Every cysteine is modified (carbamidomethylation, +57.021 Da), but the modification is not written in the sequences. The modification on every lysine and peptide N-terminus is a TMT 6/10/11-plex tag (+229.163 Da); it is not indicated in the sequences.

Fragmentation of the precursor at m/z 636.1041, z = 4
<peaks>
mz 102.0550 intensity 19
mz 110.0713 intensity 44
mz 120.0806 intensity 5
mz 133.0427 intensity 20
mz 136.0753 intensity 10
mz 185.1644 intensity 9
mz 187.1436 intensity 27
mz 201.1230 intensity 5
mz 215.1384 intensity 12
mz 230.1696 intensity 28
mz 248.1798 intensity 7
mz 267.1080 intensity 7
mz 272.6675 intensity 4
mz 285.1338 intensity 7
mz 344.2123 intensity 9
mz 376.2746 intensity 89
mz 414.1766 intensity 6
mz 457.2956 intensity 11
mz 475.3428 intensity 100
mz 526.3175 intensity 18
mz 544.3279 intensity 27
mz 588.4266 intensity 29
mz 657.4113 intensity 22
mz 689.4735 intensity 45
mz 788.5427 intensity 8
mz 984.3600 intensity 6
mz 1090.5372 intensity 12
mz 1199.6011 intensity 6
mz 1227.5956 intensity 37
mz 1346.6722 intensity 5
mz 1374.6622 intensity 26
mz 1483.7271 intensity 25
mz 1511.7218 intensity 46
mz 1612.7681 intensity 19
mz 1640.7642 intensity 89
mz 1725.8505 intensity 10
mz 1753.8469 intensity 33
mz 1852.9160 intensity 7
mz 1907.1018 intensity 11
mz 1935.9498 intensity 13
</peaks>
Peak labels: 376.2746 = y1+; 475.3428 = y2+; 588.4266 = y3+; 689.4735 = y4+; 788.5427 = y5+; 344.2123 = b1+; 457.2956 = b2+; 544.3279 = b3+; 657.4113 = b4+; 1090.5372 = b8+; 1227.5956 = b9+; 1374.6622 = b10+; 1511.7218 = b11+; 1640.7642 = b12+; 1753.8469 = b13+; 1852.9160 = b14+; 526.3175 = b3-H2O+; 1935.9498 = b15-H2O+; 1199.6011 = a9+; 1346.6722 = a10+; 1483.7271 = a11+; 1612.7681 = a12+; 1725.8505 = a13+; 187.1436 = int(TL-CO); 201.1230 = int(LS); 215.1384 = int(TL); 267.1080 = int(EH); 285.1338 = int(HF); 414.1766 = int(EHF); 102.0550 = E immonium; 110.0713 = H immonium; 120.0806 = F immonium; 133.0427 = C(cam) immonium; 230.1696 = tag ion
Suggested sequence: NLSLCGSEHFHELVTLVK
Estimated confidence: near certain
Competing matches: none close
Elemental formula: C108[13C]8H187N27[15N]2O32S | Error: +1.8 ppm | Cleavages seen: 14 of 17 | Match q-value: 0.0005 | Protein match: Elongator complex protein 1 (NEMVEDRAFT_v1g189570, A7SGD5) | Location: 934-951

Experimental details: Species sampled: Nematostella vectensis. Conditions of this sample: material: decellularized mesoglea (extracellular matrix). Proteolytic enzyme: trypsin. Data were collected on Q Exactive.